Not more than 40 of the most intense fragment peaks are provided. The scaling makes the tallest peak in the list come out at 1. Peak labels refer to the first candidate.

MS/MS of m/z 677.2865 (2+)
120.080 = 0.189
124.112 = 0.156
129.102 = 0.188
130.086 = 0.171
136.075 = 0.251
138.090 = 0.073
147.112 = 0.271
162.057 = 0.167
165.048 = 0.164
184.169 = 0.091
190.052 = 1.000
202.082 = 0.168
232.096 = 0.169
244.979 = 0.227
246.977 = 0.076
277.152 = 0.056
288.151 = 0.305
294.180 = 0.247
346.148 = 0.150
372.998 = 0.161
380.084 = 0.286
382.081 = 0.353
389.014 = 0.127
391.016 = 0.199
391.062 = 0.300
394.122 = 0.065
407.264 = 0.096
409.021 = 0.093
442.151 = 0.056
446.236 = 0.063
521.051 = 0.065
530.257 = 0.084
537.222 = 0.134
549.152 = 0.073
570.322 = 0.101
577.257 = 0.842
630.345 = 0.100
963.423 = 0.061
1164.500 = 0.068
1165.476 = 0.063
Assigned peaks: 120.080 [imm. F], 129.102 [y1-H2O], 130.086 [y1-NH3], 136.075 [imm. Y], 147.112 [y1], 162.057 [a1], 190.052 [b1], 277.152 [y2-NH3], 294.180 [y2], 394.122 [DYD internal], 407.264 [y3], 442.151 [b4-CH4SO], 570.322 [y4]
Likeliest peptide: [+42.0106]-M[+15.9949]NSDYDYLFK, high
Modifications: acetylation on the N-terminus and oxidation on M1
Mass error: -0.8 ppm
Intensity explained: 38%
Bond coverage: 5 of 9
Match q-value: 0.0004
Order not fixed by the main ion series: N2-D6

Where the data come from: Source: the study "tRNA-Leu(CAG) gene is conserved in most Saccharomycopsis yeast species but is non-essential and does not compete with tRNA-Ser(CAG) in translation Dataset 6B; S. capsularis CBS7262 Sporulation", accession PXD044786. The sample comes from Saccharomycopsis capsularis. The study asks whether the tRNA-Leu(CAG) gene retained in Saccharomycopsis yeasts is used in translation, which would give Leu at CUG codons instead of the usual Ser. This dataset holds proteomes of sporulating Saccharomycopsis capsularis strain CBS7262 cells, analysed as fractionated peptides or whole cell lysate, to check the amino acid decoded at CUG sites. Experimental condition: strain: CBS7262; material: cells; treatment: sporulation conditions; medium: YM agar; time: 24 days at 25°C. Peptides were generated by digestion with trypsin. For these measurements the instrument was Q Exactive. Peaks come from MaxQuant's processed lists, in which most multiply charged fragments are given as 1+.